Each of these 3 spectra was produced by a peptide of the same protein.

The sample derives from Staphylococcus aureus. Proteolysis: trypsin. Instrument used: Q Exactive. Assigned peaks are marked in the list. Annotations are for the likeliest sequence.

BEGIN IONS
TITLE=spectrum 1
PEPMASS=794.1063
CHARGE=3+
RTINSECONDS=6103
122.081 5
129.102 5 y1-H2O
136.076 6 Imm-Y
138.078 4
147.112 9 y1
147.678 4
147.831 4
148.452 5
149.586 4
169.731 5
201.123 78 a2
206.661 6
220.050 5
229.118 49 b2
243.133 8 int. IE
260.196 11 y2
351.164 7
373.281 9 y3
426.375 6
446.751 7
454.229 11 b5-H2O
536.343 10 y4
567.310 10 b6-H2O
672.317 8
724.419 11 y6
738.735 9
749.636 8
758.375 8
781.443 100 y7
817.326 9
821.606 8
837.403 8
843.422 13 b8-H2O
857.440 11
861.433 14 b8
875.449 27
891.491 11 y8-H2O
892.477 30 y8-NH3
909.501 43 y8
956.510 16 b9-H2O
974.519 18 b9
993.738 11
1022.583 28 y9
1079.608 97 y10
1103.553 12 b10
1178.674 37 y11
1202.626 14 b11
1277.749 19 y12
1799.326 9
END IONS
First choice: DIVGSIEFLEVVGLQGSTYLLK [0.99]

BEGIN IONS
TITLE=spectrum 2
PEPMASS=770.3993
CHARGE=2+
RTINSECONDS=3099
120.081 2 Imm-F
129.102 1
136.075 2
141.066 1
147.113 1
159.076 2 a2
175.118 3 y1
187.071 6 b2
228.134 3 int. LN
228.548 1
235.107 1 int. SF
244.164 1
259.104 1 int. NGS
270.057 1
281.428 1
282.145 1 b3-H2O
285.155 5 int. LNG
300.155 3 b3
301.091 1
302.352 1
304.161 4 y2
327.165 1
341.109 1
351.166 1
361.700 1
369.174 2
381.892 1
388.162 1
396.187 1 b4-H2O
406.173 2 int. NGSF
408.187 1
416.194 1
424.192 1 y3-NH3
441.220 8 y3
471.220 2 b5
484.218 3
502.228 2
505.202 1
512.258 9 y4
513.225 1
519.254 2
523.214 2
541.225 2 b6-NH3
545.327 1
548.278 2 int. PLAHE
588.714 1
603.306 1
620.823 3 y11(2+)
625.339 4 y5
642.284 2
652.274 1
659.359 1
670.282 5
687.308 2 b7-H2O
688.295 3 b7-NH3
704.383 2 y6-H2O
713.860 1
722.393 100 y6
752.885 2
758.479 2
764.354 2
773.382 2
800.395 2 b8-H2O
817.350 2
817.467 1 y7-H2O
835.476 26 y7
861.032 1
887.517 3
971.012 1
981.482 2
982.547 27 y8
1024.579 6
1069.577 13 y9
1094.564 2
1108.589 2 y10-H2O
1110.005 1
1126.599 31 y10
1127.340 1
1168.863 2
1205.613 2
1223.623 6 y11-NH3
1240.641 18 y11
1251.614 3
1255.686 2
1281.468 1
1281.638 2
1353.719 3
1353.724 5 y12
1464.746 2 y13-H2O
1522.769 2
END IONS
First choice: GELNGSFLPLAHER [0.99]

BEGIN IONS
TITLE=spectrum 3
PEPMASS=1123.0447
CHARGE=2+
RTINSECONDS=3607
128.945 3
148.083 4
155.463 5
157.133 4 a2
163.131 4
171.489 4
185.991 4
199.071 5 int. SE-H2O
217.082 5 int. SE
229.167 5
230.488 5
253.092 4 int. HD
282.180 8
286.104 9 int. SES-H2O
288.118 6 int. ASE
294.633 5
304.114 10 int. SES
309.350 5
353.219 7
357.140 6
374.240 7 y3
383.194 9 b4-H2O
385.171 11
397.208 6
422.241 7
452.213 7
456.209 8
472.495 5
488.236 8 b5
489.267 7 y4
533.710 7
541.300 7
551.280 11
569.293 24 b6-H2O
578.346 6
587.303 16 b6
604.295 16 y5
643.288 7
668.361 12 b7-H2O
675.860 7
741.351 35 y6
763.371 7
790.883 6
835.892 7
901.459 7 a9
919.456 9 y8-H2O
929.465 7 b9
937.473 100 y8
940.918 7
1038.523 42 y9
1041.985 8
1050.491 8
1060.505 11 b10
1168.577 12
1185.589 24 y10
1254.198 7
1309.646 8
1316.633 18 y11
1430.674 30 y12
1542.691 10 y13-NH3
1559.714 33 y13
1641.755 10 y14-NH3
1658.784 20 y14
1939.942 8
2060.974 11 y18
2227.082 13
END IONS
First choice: LASESVVENMFTPVHDDNLK [0.99]

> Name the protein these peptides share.
Conserved virulence factor B (cvfB, Q99U93).

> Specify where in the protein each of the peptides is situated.
DIVGSIEFLEVVGLQGSTYLLK (6-27), LASESVVENMFTPVHDDNLK (139-158), GELNGSFLPLAHER (212-225).

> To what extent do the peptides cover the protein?
The peptides cover 56 of the 300 residues, i.e. 19%.